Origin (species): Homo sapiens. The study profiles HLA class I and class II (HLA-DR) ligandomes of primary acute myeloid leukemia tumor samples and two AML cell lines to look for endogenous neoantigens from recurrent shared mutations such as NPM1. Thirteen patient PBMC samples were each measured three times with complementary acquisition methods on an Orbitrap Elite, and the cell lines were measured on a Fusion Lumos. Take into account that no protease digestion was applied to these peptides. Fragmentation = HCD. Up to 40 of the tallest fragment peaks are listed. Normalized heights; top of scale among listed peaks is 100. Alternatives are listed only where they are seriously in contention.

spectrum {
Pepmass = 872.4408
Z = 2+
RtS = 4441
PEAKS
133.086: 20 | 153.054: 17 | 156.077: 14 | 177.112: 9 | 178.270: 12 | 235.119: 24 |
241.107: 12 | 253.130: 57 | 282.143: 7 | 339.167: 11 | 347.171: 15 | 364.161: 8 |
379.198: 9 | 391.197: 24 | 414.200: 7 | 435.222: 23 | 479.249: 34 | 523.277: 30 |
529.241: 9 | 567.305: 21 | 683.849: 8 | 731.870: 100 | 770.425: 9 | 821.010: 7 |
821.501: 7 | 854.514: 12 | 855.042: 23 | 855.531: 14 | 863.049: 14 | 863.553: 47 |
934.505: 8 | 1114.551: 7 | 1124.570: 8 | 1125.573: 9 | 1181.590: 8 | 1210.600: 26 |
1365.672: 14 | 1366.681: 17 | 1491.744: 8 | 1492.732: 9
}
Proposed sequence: (-17.03)-QGIPPSGPAGELKFEPH [0.99]
PTMs: cyclisation to pyroglutamate on the N-terminus | Monoisotopic mass: 1742.8628 Da | Precursor error: +2.4 ppm | Cleavages seen: 8 of 16 | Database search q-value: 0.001 | Source protein: Nucleobindin-2 (NUCB2, P80303) | Protein positions: 403-419 | Organism: Homo sapiens | Measured neutral mass: 1742.867 Da
What each peak is: 156.077 -> y1, 235.119 -> y2-H2O, 253.130 -> y2, 282.143 -> b3, 339.167 -> int(PPSG), 364.161 -> y3-H2O, 379.198 -> b4, 529.241 -> y4, 731.870 -> y14++, 770.425 -> y6, 1124.570 -> y10, 1125.573 -> y10 isotope, 1181.590 -> y11, 1365.672 -> y13, 1366.681 -> y13 isotope, 1491.744 -> b15